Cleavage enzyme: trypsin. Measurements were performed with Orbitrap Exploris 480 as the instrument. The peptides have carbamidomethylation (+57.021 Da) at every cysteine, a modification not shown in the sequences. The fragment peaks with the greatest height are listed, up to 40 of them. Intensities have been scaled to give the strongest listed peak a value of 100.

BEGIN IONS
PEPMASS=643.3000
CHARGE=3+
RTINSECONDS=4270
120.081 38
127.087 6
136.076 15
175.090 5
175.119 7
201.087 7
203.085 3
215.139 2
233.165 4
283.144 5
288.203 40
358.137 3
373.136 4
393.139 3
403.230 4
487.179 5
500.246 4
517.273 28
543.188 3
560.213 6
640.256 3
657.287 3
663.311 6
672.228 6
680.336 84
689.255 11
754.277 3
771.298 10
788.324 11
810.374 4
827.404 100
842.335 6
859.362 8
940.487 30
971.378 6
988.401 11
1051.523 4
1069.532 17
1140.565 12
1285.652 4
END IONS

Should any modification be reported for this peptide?
None.

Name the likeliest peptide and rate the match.
AMNNEEVAELFYNDLR [high]

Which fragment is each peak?
imm. F at 120.081 | imm. Y at 136.076 | a2 at 175.090 | y1 at 175.119 | internal-AE at 201.087 | b2 at 203.085 | y2 at 288.203 | internal-NNE at 358.137 | internal-NEE at 373.136 | internal-YND at 393.139 | y3 at 403.230 | internal-NNEE at 487.179 | y4-NH3 at 500.246 | y4 at 517.273 | b5-NH3 at 543.188 | b5 at 560.213 | y5-NH3 at 663.311 | b6-NH3 at 672.228 | y5 at 680.336 | b6 at 689.255 | b7-NH3 at 771.298 | b7 at 788.324 | y6-NH3 at 810.374 | y6 at 827.404 | b8-NH3 at 842.335 | b8 at 859.362 | y7 at 940.487 | b9-NH3 at 971.378 | b9 at 988.401 | y8-H2O at 1051.523 | y8 at 1069.532 | y9 at 1140.565

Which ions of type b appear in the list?
b2, b5, b6, b7, b8 and b9.

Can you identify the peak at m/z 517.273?
That peak, m/z 517.273, is y4: the last 4 residues (NDLR), charge 1+.

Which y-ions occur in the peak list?
y1, y2, y3, y4, y5, y6, y7, y8 and y9.

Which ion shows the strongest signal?
Assignment for m/z 827.404: y6, i.e. the last 6 residues (FYNDLR), charge 1+.